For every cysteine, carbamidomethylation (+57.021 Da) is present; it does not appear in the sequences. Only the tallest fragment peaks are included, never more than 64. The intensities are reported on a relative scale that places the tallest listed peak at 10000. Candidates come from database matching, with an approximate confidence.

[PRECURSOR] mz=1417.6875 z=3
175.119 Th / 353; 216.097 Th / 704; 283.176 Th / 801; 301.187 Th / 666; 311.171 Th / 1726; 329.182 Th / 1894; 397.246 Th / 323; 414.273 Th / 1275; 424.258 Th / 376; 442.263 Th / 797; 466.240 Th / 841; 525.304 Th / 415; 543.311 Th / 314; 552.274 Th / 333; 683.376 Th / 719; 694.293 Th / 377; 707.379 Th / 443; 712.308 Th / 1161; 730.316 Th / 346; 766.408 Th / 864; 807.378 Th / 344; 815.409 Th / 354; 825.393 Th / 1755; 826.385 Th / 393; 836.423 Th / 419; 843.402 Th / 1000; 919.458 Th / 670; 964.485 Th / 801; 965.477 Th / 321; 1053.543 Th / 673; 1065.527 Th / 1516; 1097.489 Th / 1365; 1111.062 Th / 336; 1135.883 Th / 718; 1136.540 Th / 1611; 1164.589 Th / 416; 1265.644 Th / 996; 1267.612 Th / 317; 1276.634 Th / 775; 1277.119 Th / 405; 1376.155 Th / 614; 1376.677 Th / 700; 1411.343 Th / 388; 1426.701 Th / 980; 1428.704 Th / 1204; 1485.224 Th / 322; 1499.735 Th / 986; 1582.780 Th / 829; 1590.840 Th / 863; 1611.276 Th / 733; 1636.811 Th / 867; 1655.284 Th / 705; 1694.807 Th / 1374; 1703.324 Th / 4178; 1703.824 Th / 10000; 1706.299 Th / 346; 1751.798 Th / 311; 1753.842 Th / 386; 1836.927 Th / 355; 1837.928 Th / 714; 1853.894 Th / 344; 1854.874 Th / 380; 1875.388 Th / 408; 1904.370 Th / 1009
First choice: [+42.0106]-GSLITCATPSGPTDTAQAMENGLVSLHAYTVTGAEQIQYR
Confidence: very likely, 90%
Modified residues: acetylation on the N-terminus; Formula: C181H288N50O64S2; Theoretical neutral mass: 4250.0260 Da; Error: +3.5 ppm; Share of listed intensity explained: 51%; Cleavages seen: 17 of 39; From protein: Calpain-13 (CAPN13, Q6MZZ7); Protein's organism: Homo sapiens; Observed mass: 4250.041 Da; Order not fixed by the main ion series: G1-A7, P9-S10, P12-N21, G22-V24, S25-L26, G33-A34, Q36-I37, Q38-Y39
Assigned peaks:
- y1, 175.119
- internal VTGA, 329.182
- y3, 466.240
- y5, 707.379
- y6, 836.423
- y8, 964.485
- y19++, 1053.543
- y9, 1065.527
- y10, 1164.589
- y11, 1265.644
- b13-H2O, 1267.612
- y12, 1428.704
- y13, 1499.735
- y29++, 1582.780
- y30++, 1611.276
- y14, 1636.811
- y32-NH3++, 1694.807
- y32++, 1703.324
- y32++ isotope, 1703.824
- y33++, 1753.842
- y16, 1836.927
- y16 isotope, 1837.928

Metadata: Source species: Homo sapiens. MS2 fragmentation method: HCD.